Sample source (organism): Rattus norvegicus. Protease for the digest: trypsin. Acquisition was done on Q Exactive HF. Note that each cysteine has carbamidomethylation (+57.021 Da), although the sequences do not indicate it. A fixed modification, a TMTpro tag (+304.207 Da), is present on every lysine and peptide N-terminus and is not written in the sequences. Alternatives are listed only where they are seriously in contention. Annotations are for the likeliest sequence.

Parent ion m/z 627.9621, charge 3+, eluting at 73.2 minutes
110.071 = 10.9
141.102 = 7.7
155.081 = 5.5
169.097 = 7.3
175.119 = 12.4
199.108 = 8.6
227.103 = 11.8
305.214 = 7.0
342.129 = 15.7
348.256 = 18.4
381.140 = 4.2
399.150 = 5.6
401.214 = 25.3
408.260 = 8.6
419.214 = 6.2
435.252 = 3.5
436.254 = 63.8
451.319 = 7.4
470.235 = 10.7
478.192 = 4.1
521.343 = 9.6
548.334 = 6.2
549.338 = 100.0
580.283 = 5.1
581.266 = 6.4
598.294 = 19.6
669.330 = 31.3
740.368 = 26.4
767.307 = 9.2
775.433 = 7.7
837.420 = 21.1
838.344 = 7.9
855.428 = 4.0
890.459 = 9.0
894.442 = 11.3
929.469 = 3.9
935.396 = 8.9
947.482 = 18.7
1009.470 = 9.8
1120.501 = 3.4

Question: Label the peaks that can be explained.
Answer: {"y1": 175.12, "y3": 401.21, "y6": 767.31, "y7": 838.34, "y8": 935.40, "b1": 436.25, "b2": 549.34, "b4": 775.43, "b5": 890.46, "b6": 947.48, "y4-H3PO4": 470.24, "y5-H3PO4": 598.29, "y6-H3PO4": 669.33, "y7-H3PO4": 740.37, "y8-H3PO4": 837.42, "y8-H3PO4++": 419.21, "y9-H3PO4": 894.44, "y10-H3PO4": 1009.47, "b6-H2O": 929.47, "a1": 408.26, "a2": 521.34, "int(PA-CO)": 141.10, "int(GP)": 155.08, "int(PA)": 169.10, "int(PE-CO)": 199.11, "int(PE)": 227.10, "int(PED)": 342.13, "int(PEDG)": 399.15, "tag ion": 305.21}

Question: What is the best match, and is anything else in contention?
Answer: MIPEDGPAAQS[+79.9663]PER
Reliability: very high, 99%
Other possibilities: none close

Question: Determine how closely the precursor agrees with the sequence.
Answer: The error is -1.0 ppm relative to the theoretical m/z of 627.9627.

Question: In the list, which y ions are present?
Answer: y1, y3, y6, y7 and y8.